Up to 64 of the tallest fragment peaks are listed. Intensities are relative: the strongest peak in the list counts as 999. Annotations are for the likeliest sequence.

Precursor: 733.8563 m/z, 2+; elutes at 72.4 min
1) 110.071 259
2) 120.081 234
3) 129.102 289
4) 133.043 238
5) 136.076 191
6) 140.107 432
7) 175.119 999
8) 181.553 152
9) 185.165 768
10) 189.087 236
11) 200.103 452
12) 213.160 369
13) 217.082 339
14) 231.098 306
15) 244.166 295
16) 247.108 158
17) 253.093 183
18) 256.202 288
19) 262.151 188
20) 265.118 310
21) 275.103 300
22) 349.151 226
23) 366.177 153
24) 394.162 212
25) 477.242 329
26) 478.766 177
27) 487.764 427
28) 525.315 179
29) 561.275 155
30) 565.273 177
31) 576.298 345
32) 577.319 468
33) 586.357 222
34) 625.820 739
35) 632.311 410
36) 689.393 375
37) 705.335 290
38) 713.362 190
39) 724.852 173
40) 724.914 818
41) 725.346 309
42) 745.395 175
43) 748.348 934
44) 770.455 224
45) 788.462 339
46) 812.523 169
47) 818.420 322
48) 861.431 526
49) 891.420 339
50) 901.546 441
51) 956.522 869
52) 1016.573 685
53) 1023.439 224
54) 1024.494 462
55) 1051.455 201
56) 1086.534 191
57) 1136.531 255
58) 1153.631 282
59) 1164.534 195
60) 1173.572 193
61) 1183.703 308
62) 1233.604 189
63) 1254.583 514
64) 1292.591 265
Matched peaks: 175.119: y1, 576.298: y4, 705.335: y5, 818.420: y6, 487.764: y7++, 625.820: y9++, 217.082: b2, 891.420: b7, 1051.455: b8, 1164.534: b9, 1292.591: b10, 1086.534: y8-NH3, 1233.604: y9-NH3, 189.087: a2, 724.852: precursor-H2O++, 725.346: precursor-NH3++, 120.081: imm(F), 133.043: imm(C(cam))
Call: SEFERLEC[Carbamidomethyl]LQR
Estimated confidence: high
Formula: C61H99N19O21S
Calculated mass: 1465.6984 Da
Precursor error: -0.2 ppm
Backbone bonds with an ion: 8 of 10
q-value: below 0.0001
From protein: Plectin (PLEC, Q15149)
Protein positions: 523-533
Organism: Homo sapiens
Precursor neutral mass: 1465.698 Da
Residues the ladder does not order: S1-E2, F3-E4

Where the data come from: The study covers Escherichia coli and Homo sapiens. Sample conditions: strain: A549; material: cells; treatment: no fixation; dose: 1 mM labeling reagent; time: 30 min labeling; medium: Ham's F-12K with 10% FBS. Digestion enzyme: trypsin. Data were collected with HCD fragmentation on Orbitrap Eclipse.